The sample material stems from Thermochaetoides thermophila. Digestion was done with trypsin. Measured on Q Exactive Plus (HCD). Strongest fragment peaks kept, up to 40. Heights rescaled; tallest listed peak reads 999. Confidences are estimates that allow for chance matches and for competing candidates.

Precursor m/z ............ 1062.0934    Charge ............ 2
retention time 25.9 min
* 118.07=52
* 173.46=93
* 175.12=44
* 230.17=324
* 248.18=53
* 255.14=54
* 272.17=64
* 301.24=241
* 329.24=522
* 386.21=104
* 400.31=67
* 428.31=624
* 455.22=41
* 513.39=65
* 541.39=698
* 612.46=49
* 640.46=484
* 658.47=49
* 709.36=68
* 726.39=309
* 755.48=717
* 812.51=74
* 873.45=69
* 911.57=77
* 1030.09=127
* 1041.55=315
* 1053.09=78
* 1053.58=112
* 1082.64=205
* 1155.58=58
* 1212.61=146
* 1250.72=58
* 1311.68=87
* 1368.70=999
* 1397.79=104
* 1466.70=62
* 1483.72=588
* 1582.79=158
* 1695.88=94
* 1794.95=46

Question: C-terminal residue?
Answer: That is arginine (R).

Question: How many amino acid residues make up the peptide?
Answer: The peptide is 19 residues long.

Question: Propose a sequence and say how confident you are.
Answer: [+229.1629]-VVLVN[+0.9840]GVGNPAFPQAASPR
Reliability: high
Other candidates: nothing close

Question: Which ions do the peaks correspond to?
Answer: y1 (175.12), intact tag (230.17), y2-17 (255.14), y2 (272.17), a1 (301.24), b1 (329.24), a2 (400.31), b2 (428.31), internal PQAAS (455.22), a3 (513.39), b3 (541.39), a4 (612.46), b4 (640.46), y7-17 (709.36), y7 (726.39), b5 (755.48), b6 (812.51), y8 (873.45), b7 (911.57), y10 (1041.55), parent-18^2 (1053.09), parent-17^2 (1053.58), b9 (1082.64), y11 (1155.58), y12 (1212.61), b11 (1250.72), y13 (1311.68), y14 (1368.70), b12 (1397.79), y15-17 (1466.70), y15 (1483.72), y16 (1582.79), y17 (1695.88), y18 (1794.95)

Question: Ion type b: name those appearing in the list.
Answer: b1, b2, b3, b4, b5, b6, b7, b9, b11 and b12.

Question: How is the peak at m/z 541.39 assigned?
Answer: The annotation at m/z 541.39 is b3, which stands for the first 3 residues (VVL), charge 1+.